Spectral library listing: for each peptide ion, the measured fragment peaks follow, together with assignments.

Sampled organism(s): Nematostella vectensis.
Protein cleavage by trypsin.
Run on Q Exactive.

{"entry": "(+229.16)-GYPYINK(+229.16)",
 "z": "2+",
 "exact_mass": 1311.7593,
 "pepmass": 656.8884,
 "mass": [102.055,110.071,120.080,133.043,136.075,138.054,140.046,158.135,168.065,175.118,176.159,188.159,230.169,233.128,248.180,259.196,261.122,273.210,287.190,313.241,315.257,333.189,343.251,376.274,422.258,426.749,432.260,433.293,440.303,450.254,473.288,490.317,497.328,534.345,547.304,589.381,592.856,596.391,603.401,613.379,624.856,635.378,635.711,642.378,648.365,682.374,706.385,710.368,717.436,724.453,726.463,766.461,795.459,797.505,823.443,863.516,873.529,873.988,937.479,955.492,1026.575,1083.577,1154.626,1155.617],
 "abundance": [31,253,52,36,88,36,79,64,32,114,120,127,1000,49,90,50,62,26,288,31,26,40,31,273,354,38,30,33,28,335,39,220,51,42,29,28,108,27,113,37,90,44,41,39,45,55,58,90,25,44,38,61,48,57,98,422,43,35,40,30,55,54,180,403],
 "label": ["","","","","Imm-Y","","","","","","","","tag ion","","","a(1)","","","b(1)","","","","","y(1)","a(2)","","y(5)^2","","","b(2)","y(2)-NH3","y(2)","","","b(3)","","","","y(3)","","","","","","precursor-NH3^2","a(4)","","b(4)","","","","y(4)","a(5)","","b(5)","y(5)","","","","","y(6)","","",""]}
ID confidence: 0.99

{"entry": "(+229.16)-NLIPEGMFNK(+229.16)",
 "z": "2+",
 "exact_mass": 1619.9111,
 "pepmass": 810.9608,
 "mass": [100.103,101.071,102.055,110.071,120.080,158.135,175.118,176.159,188.159,227.102,229.164,230.169,246.154,247.195,248.179,273.211,284.123,313.242,316.216,344.211,376.274,387.168,415.162,429.300,456.288,456.311,457.295,473.289,490.316,525.356,526.274,534.237,542.383,553.352,569.378,570.378,637.383,670.817,676.270,694.281,768.422,796.472,801.955,802.445,822.375,825.444,853.494,893.413,894.410,954.486,984.536,1033.526,1050.536,1051.539,1164.622,1174.601,1246.621,1277.705,1341.629,1391.753,1439.689,1445.763,1462.789,1463.781],
 "abundance": [13,18,18,31,22,21,32,75,45,15,18,568,25,19,46,20,19,20,59,470,145,14,19,290,13,34,1000,28,141,25,25,14,142,23,15,659,120,21,22,16,42,34,15,53,21,193,24,36,91,52,28,37,16,949,94,15,14,30,43,23,17,24,54,171],
 "label": ["","","Imm-E","","Imm-F","","","","","internal PE","","tag ion","","","","","internal PEG","","a(1)","b(1)","y(1)","","internal PEGM","a(2)","","","b(2)","y(2)-NH3","y(2)","","y(7)^2","","a(3)","b(3)-NH3","","b(3)","y(3)","","internal PEGMFN","","y(4)","b(5)","precursor-H2O^2","precursor-NH3^2","","y(5)","b(6)","","","y(6)","b(7)","y(7)-H2O","","y(7)","y(8)","","","y(9)","","","","","",""]}
ID confidence: 0.99